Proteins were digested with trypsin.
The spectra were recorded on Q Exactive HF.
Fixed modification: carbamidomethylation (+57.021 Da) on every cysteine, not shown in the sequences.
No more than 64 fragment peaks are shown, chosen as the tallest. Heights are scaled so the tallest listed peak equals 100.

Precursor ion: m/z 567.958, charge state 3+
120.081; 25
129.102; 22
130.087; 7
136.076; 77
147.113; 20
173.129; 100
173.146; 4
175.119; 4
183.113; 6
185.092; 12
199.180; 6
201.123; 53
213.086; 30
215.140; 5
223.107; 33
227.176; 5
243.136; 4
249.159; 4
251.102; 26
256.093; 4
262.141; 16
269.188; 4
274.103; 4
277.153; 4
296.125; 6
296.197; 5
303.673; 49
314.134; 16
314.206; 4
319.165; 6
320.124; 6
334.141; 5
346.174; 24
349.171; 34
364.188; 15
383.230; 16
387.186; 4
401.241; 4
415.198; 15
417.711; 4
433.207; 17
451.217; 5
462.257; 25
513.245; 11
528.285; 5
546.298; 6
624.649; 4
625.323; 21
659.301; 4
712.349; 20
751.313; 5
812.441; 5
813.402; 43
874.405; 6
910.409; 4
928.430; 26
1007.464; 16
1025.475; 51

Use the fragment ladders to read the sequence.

The precursor ion (m/z 567.958, charge 3+) has a neutral mass of 1700.852 Da.

Series: y; read from: C-terminus; start: water plus a proton (19.018):
y1 147.113: +128.095 = K
y2 262.141: +115.028 = D
y3 349.171: +87.030 = S
y4 462.257: +113.086 = L/I
y5 625.323: +163.066 = Y
y6 712.349: +87.026 = S
y7 813.402: +101.053 = T
y8 928.430: +115.028 = D
y9 1025.475: +97.045 = P
From the last y ion up to MH+: 676.38 = unidentified residues

Series: b; read from: N-terminus; start: a proton (1.007):
b2 201.123: +200.116 = maybe L/I + S, or T + V; order not shown
b3 314.206: +113.083 = L/I
b4 401.241: +87.035 = S

The complement of y 1025.475 lies 276.15 from b 401.241: maybe L/I + Y; order not shown

These steps get as far as <gap 200.116>LS<gap 276.15>PDTSYLSDK, leaving the gaps open. L is written for L/I.

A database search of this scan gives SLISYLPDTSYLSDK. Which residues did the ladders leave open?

- SL: calculated 200.116, observed 200.116
- YL: calculated 276.147, observed 276.15
Calculated mass 1700.851 Da; observed 1700.852 Da.

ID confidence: 99%
Peak identities: y1+ 147.113, y2+ 262.141, y3+ 349.171, y4+ 462.257, y5+ 625.323, y6+ 712.349, y7+ 813.402, y8+ 928.430, y9+ 1025.475, y9++ 513.245, b2+ 201.123, b3+ 314.206, b4+ 401.241, y1-H2O+ 129.102, y1-NH3+ 130.087, y8-H2O+ 910.409, y9-H2O+ 1007.464, b2-H2O+ 183.113, b3-H2O+ 296.197, b4-H2O+ 383.230, b5-H2O+ 546.298, a2+ 173.129, int PD-CO 185.092, int LI-CO 199.180, int PD 213.086, int SY-CO 223.107, int LI 227.176, int YL-CO 249.159, int SY 251.102, int YL 277.153, int PDT-H2O 296.125, int PDT 314.134, int ISY-H2O 346.174, int ISY 364.188, int SYLS 451.217, immonium Y 136.076